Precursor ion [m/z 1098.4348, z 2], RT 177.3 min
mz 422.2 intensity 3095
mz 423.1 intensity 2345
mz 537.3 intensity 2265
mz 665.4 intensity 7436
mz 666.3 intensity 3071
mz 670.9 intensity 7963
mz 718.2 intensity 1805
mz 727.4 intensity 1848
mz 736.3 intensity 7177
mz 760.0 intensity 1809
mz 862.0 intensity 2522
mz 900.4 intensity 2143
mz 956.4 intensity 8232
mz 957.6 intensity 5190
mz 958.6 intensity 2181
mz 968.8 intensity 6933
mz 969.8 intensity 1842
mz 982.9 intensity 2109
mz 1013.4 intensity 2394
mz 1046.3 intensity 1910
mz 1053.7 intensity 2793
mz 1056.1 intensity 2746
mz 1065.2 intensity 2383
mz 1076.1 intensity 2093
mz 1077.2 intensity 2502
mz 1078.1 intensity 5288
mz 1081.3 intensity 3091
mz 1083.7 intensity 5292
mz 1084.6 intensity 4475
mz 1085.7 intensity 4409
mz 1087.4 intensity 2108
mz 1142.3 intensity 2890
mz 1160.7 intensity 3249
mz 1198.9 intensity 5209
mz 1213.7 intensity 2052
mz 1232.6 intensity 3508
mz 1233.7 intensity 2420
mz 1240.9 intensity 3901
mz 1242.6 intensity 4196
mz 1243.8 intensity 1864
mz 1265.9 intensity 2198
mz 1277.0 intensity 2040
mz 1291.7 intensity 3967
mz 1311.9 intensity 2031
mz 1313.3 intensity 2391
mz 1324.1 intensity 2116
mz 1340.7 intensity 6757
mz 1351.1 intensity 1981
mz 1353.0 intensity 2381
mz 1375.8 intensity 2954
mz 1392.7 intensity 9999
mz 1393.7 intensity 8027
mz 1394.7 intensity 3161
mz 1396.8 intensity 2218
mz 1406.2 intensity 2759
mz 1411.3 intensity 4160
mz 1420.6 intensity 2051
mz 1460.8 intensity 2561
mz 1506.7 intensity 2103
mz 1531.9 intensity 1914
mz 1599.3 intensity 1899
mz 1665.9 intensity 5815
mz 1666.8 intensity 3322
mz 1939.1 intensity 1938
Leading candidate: C(+57.02)VN(+0.98)GVC(+57.02)IC(+57.02)FEGYAGADC(+57.02)SR
Confidence: high, 85%
Alternatives: none
Mods: carbamidomethylation on C1, deamidation on N3, carbamidomethylation on C6, carbamidomethylation on C8 and carbamidomethylation on C17
Formula: C88H134N26O32S4
Intensity explained: 37%
Bond coverage: 9 of 18
Species: Homo sapiens
Precursor neutral mass: 2194.855 Da
Peak labels: 422.2 [y_3]; 537.3 [y_4]; 665.4 [y_6]; 666.3 [y_6 isotope]; 736.3 [y_7]; 956.4 [y_9]; 957.6 [y_9 isotope]; 968.8 [y_17 2+]; 1232.6 [y_11]; 1233.7 [y_11 isotope]; 1392.7 [y_12]; 1393.7 [y_12 isotope]; 1460.8 [b_12]; 1531.9 [b_13]; 1665.9 [y_14]; 1666.8 [y_14 isotope]

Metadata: The biological material was derived from Homo sapiens. Sample conditions: material: carotid atherosclerotic plaque tissue; clinical group: carotid atherosclerosis; method: SDS-PAGE in-gel tryptic digest, label-free LC-MS/MS; fraction: gel band 1. Cleaved with trypsin. Fragmentation used: CID. Low-resolution MS/MS; allow 0.5 m/z on fragment masses.